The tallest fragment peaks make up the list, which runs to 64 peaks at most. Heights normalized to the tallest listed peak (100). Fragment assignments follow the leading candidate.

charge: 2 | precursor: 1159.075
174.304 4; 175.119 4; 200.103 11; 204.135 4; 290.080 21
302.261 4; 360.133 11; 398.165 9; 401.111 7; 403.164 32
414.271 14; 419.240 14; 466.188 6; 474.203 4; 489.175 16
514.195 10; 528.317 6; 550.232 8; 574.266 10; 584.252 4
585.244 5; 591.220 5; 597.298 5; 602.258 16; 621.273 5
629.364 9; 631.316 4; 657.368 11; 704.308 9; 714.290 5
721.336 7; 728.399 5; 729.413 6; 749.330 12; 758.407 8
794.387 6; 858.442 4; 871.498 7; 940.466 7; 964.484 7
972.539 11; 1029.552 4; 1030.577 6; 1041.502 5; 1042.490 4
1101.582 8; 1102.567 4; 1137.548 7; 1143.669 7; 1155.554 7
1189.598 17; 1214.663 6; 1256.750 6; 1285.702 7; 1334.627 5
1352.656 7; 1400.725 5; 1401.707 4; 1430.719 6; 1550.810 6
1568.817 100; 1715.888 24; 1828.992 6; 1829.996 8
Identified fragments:
b2	200.103
y2	204.135
C(+57.02)E internal	290.080
b3	360.133
C(+57.02)EL internal	403.164
y4	414.271
b4	489.175
y5	528.317
C(+57.02)ELF internal	550.232
a5	574.266
b5-18	584.252
b5-17	585.244
b5	602.258
y6	629.364
a6	721.336
b6	749.330
y7	758.407
y16^2	858.442
y8	871.498
y9	972.539
y10	1101.582
y11	1214.663
y12	1285.702
y13	1400.725
y15-18	1550.810
y15	1568.817
y16	1715.888
y17	1828.992
y17 13C	1829.996
Sequences that fit: {"AQC(+57.02)ELFPADALETLETNPLGK": "99%"}
Modified residues: carbamidomethylation on C3; Monoisotopic mass: 2316.1308 Da; From protein: chorismate synthase (Esi_0031_0082, D8LKW5); Protein's organism: Ectocarpus siliculosus; Precursor neutral mass: 2316.135 Da; Order not fixed by the main ion series: A1-Q2, P7-A8, P18-L19, G20-K21

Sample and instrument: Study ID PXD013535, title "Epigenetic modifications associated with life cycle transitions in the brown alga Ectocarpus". The sample was prepared from Ectocarpus siliculosus. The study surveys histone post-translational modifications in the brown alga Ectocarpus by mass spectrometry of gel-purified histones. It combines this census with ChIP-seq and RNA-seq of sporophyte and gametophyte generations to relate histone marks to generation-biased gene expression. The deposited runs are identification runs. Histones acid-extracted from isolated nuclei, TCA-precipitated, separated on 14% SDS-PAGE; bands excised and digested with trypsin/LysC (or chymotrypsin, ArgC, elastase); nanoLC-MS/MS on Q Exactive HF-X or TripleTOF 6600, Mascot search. Conditions of this sample: strain: Ec32; material: histones from isolated nuclei; extract: acid-extracted histones, SDS-PAGE gel band, protease digest. The digestion used trypsin. Spectra from Q Exactive HF-X, fragmentation method HCD.